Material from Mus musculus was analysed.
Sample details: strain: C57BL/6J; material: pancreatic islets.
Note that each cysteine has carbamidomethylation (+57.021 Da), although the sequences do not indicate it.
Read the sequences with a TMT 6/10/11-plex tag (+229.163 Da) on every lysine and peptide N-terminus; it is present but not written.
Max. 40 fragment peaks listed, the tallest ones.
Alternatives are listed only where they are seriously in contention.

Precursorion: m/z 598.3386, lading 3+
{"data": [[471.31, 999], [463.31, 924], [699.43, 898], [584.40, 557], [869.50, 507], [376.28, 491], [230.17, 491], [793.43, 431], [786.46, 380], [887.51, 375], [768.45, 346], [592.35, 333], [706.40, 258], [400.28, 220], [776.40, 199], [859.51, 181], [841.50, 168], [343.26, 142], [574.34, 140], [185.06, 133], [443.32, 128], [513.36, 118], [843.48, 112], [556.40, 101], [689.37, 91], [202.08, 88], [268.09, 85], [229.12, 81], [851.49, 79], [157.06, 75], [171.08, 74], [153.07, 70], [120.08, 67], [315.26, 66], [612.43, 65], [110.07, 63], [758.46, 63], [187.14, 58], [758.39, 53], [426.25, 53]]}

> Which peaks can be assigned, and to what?
376.28 [y1] | 463.31 [y2] | 592.35 [y3] | 706.40 [y4] | 793.43 [y5] | 343.26 [b1] | 400.28 [b2] | 471.31 [b3] | 584.40 [b4] | 699.43 [b5] | 786.46 [b6] | 887.51 [b7] | 574.34 [y3-18] | 689.37 [y4-17] | 776.40 [y5-17] | 768.45 [b6-18] | 869.50 [b7-18] | 315.26 [a1] | 443.32 [a3] | 556.40 [a4] | 758.46 [a6] | 859.51 [a7] | 202.08 [int SN] | 229.12 [int IN(+0.98)] | 230.17 [cleaved tag]

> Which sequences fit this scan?
LGAIN(+0.98)STLSNESK
Probability: 99%